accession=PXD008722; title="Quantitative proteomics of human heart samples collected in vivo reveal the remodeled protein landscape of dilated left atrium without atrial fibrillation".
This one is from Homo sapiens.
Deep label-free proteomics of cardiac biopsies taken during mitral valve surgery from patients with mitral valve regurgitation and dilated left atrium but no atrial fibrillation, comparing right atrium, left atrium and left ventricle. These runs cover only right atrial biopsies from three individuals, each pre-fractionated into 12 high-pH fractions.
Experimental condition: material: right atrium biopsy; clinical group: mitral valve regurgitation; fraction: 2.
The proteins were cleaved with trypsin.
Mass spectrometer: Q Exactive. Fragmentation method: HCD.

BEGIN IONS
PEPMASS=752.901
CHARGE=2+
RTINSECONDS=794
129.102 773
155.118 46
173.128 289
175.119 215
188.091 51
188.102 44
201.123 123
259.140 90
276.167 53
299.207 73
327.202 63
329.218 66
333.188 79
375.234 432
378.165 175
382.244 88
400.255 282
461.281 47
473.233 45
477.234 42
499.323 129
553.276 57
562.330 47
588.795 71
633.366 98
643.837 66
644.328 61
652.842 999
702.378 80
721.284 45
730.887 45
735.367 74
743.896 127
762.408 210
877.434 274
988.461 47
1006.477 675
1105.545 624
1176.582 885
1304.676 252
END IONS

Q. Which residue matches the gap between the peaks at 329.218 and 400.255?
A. The two peaks differ by 71.037; this matches alanine (A), residue mass 71.037.

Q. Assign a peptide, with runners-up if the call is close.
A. TVKAVEDEATKGTR (confidence 0.99)

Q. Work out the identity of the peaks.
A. a2+ at 173.128; y1+ at 175.119; b2+ at 201.123; y2-NH3+ at 259.140; y2+ at 276.167; int(VKA) at 299.207; b3+ at 329.218; y3+ at 333.188; b4-H2O+ at 382.244; b4+ at 400.255; y4+ at 461.281; b5+ at 499.323; y10++ at 553.276; y5+ at 562.330; y11++ at 588.795; y6+ at 633.366; y12-H2O++ at 643.837; y12-NH3++ at 644.328; y12++ at 652.842; y13++ at 702.378; precursor-H2O++ at 743.896; y7+ at 762.408; y8+ at 877.434; y9-H2O+ at 988.461; y9+ at 1006.477; y10+ at 1105.545; y11+ at 1176.582; y12+ at 1304.676

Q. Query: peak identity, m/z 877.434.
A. That's y8+ at m/z 877.434, in other words the last 8 residues (DEATKGTR), charge 1+.